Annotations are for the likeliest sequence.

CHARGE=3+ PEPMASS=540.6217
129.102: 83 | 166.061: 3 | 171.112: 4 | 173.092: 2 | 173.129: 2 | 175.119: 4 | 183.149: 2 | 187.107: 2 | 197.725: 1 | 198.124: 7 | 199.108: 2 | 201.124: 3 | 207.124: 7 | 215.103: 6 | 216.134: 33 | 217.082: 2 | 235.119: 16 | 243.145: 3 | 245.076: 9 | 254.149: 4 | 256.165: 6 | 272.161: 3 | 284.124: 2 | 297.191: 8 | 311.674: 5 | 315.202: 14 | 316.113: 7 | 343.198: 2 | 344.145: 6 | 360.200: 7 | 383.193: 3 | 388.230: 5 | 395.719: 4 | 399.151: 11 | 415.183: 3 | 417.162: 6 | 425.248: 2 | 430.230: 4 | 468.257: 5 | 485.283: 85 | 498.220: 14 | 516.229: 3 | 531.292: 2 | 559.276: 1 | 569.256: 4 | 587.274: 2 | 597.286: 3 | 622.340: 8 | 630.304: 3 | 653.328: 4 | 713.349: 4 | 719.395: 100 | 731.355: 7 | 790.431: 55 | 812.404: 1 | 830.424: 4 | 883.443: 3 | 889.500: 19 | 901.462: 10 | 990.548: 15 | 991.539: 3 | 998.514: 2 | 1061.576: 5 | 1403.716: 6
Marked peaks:
  175.119 y1 +R
  388.230 y4 +GGV
  485.283 y5 +P
  243.145 y5 2+
  622.340 y6 +H
  311.674 y6 2+
  719.395 y7 +P
  360.200 y7 2+
  790.431 y8 +A
  395.719 y8 2+
  889.500 y9 +V
  990.548 y10 +T
  1061.576 y11 +A
  531.292 y11 2+
  653.328 y13 2+ +DE
  216.134 b2 +SK
  315.202 b3 +V
  430.230 b4 +D
  559.276 b5 +E
  630.304 b6 +A
  731.355 b7 +T
  830.424 b8 +V
  901.462 b9 +A
  998.514 b10 +P
  468.257 y5-NH3
  198.124 b2-H2O
  199.108 b2-NH3
  297.191 b3-H2O
  713.349 b7-H2O
  883.443 b9-H2O
  171.112 VA internal
  173.092 AT internal
  173.129 TV-CO internal
  187.107 VD-CO internal
  201.124 TV internal
  207.124 PH-CO internal
  215.103 VD internal
  217.082 DE-CO internal
  235.119 PH internal
  245.076 DE internal
  254.149 ATV-H2O internal
  272.161 ATV internal
  316.113 DEA internal
  343.198 KVD internal
  344.145 VDE internal
  415.183 VDEA internal
  417.162 DEAT internal
Best candidate: SKVDEATVAPHPGGVR (prob. 0.99)
PTMs: none | Molecular formula: C69H114N22O23 | Precursor error: +0.3 ppm | Explained intensity: 77% | Cleavages seen: 12 of 15 | From protein: protein-tyrosine-phosphatase (SMACR_03587, A0A8S9A621) | Protein's organism: Sordaria macrospora | Order not fixed by the main ion series: S1-K2, G13-V15

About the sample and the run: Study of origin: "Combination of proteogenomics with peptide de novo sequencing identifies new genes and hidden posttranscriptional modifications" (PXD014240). Sampled organism(s): Sordaria macrospora. Experimental condition: strain: R19027 (wild type); genotype: wild type; genome: PRJNA391581; material: mycelium; time: 7 days; medium: BMM liquid medium; method: trypsin digestion, pH 8. Protein digestion was performed with trypsin.